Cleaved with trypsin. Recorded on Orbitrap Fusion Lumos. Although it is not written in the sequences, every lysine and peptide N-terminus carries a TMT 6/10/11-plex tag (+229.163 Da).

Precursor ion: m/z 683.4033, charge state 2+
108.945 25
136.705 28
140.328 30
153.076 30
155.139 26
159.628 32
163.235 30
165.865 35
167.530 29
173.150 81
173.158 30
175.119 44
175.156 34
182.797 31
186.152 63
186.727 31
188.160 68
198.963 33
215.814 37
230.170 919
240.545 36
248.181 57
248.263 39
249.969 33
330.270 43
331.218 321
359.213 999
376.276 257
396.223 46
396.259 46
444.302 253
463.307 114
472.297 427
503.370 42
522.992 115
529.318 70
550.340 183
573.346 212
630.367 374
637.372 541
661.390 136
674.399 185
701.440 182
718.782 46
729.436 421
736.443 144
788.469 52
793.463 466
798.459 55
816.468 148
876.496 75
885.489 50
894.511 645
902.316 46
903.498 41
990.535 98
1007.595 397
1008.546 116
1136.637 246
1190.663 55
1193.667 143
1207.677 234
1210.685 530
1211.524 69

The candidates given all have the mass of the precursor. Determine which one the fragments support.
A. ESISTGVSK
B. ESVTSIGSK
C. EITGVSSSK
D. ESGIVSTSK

C. Counting the matched b and y ions gives 6 for A, 6 for B, 16 for C and 6 for D.

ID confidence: high, 99%
Interpreted peaks: 376.276 (y1 +K) | 463.307 (y2 +S) | 550.340 (y3 +S) | 637.372 (y4 +S) | 736.443 (y5 +V) | 793.463 (y6 +G) | 894.511 (y7 +T) | 1007.595 (y8 +I) | 359.213 (b1 +E) | 472.297 (b2 +I) | 573.346 (b3 +T) | 630.367 (b4 +G) | 729.436 (b5 +V) | 816.468 (b6 +S) | 903.498 (b7 +S) | 990.535 (b8 +S) | 876.496 (y7-18) | 798.459 (b6-18) | 885.489 (b7-18) | 331.218 (a1) | 444.302 (a2) | 701.440 (a5) | 788.469 (a6) | 674.399 (parent-18(2+)) | 230.170 (cleaved tag)